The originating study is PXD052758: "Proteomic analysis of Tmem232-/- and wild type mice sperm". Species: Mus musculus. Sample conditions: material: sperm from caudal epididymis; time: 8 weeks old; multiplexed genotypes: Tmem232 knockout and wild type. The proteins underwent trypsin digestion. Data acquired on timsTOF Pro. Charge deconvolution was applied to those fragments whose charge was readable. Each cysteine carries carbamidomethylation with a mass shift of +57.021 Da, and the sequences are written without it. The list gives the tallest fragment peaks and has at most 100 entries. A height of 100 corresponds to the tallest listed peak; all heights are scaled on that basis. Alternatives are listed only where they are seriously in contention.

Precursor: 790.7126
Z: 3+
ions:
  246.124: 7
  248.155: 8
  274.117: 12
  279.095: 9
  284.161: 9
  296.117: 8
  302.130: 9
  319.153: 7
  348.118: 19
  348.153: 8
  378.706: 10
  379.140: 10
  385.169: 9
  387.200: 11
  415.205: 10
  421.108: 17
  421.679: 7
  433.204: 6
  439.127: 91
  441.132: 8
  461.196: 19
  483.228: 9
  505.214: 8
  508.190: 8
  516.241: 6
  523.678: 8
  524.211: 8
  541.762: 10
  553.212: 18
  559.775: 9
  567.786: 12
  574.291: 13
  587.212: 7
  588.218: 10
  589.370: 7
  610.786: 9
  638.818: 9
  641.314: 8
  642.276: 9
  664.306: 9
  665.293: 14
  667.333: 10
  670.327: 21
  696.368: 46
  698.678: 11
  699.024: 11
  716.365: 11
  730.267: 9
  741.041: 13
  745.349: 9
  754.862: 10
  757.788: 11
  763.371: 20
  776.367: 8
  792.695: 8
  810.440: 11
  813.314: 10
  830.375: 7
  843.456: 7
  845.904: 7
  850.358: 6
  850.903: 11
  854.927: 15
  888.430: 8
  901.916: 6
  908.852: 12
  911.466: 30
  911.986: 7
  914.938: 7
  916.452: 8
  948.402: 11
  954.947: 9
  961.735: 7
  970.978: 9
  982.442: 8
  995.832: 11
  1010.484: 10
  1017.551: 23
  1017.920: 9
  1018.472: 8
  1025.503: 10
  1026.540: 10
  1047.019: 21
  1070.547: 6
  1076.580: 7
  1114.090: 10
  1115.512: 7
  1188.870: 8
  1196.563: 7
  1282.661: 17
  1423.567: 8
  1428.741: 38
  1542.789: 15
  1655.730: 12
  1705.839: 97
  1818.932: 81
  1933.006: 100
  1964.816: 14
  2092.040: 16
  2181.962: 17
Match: DYCILYNPQWAHLPHDLSK
Confidence: firm
Also possible: n/a
Molecular formula: C109H156N28O30S; Error: -4.3 ppm; Bonds covered: 9 of 18; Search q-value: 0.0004; Protein match: Signal peptide peptidase-like 2B (Sppl2b, Q3TD49); Protein positions: 37-55; Observed mass: 2369.116 Da
Peak assignments:
m/z 279.095: b2
m/z 439.127: b3
m/z 665.293: b5
m/z 696.368: y6
m/z 763.371: y13-NH3²⁺
m/z 954.947: b15²⁺
m/z 1017.551: y9
m/z 1428.741: y12
m/z 1542.789: y13
m/z 1705.839: y14
m/z 1818.932: y15
m/z 2092.040: y17